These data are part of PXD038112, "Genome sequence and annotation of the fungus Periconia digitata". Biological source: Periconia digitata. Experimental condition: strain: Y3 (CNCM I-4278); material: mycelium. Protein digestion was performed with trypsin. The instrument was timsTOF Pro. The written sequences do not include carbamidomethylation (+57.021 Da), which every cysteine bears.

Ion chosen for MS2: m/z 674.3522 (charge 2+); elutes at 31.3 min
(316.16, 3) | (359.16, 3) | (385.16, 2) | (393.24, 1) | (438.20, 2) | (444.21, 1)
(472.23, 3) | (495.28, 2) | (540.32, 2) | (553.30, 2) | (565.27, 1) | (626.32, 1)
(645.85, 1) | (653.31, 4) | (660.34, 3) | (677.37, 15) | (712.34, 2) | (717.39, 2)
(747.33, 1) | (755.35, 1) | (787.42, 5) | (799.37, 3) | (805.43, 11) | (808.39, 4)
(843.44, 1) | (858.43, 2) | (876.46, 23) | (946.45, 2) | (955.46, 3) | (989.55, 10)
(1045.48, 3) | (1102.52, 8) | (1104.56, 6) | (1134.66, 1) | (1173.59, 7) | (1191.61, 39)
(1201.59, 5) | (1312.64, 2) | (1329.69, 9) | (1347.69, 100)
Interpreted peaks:
393.24	y3 +FVK
540.32	y4 +F
677.37	y5 +H
805.43	y6 +Q
876.46	y7 +A
989.55	y8 +L
495.28	y8^2
1104.56	y9 +D
1191.61	y10 +S
645.85	y11^2 +V
359.16	b4
472.23	b5 +L
808.39	b8 +AQH
955.46	b9 +F
1102.52	b10 +F
1201.59	b11 +V
660.34	y5-NH3
1173.59	y10-H2O
653.31	b7-H2O
1347.69	p
Peptide: GVSDLAQHFFVK
Est. probability: 99%
Elemental formula: C63H94N16O17
Precursor error: -6.3 ppm
Matched intensity: 85%
Backbone bonds with an ion: 11 of 11
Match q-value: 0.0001
Source protein: T-complex protein 1 subunit gamma (PDIGIT_LOCUS15682, A0A9W4UUU2)
Residues: 297-308
Observed mass: 1346.690 Da